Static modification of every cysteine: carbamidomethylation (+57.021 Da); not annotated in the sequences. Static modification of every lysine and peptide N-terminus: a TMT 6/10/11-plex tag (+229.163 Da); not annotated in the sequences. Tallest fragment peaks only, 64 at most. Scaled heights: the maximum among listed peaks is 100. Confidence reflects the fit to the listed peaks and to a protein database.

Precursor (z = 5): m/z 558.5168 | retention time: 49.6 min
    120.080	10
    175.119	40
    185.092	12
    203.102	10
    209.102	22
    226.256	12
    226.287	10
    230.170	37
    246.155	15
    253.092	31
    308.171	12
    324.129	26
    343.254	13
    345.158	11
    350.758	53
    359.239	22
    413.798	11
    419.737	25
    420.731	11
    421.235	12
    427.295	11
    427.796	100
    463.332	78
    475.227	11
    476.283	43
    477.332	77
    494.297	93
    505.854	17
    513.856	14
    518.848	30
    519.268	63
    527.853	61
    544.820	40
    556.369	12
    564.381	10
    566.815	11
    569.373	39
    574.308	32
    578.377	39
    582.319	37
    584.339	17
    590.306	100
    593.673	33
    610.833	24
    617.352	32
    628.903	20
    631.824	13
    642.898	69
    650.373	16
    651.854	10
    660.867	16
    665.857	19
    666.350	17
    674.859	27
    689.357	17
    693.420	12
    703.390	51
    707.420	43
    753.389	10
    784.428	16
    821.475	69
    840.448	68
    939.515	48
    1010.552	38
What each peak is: 175.119 is y(1)+ +R; 246.155 is y(2)+ +A; 359.239 is y(3)+ +I; 519.268 is y(4)+ +C; 590.306 is y(5)+ +A; 703.390 is y(6)+ +L; 840.448 is y(7)+ +H; 420.731 is y(7)++; 939.515 is y(8)+ +V; 1010.552 is y(9)+ +A; 574.308 is y(10)++ +H; 631.824 is y(11)++ +D; 343.254 is b(1)+ +I; 350.758 is b(2)++ +K; 427.796 is b(4)++ +PG; 477.332 is b(5)++ +V; 527.853 is b(6)++ +T; 578.377 is b(7)++ +T; 642.898 is b(8)++ +E; 707.420 is b(9)++ +E; 821.475 is b(11)++ +ID; 593.673 is b(12)+++ +H; 617.352 is b(13)+++ +A; 650.373 is b(14)+++ +V; 518.848 is b(6)-H2O++; 569.373 is b(7)-H2O++; 185.092 is int TT-H2O; 203.102 is int TT; 209.102 is int HA; 253.092 is int DH; 308.171 is int HAV; 324.129 is int DHA; 345.158 is int LAC; 230.170 is whole tag
Putative IDs: {"IKPGVTTEEIDHAVHLACIAR": "99%"}
Calculated mass: 2787.5471 Da
Mass error: +0.2 ppm
Cleavages seen: 19 of 20
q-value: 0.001
Precursor neutral mass: 2787.548 Da
Residues whose order the peaks leave open: P3-G4

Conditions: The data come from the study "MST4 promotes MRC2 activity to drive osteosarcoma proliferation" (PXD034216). The sample derives from Homo sapiens. Protease for the digest: trypsin. For these measurements the instrument was Orbitrap Fusion and fragmentation was done by HCD.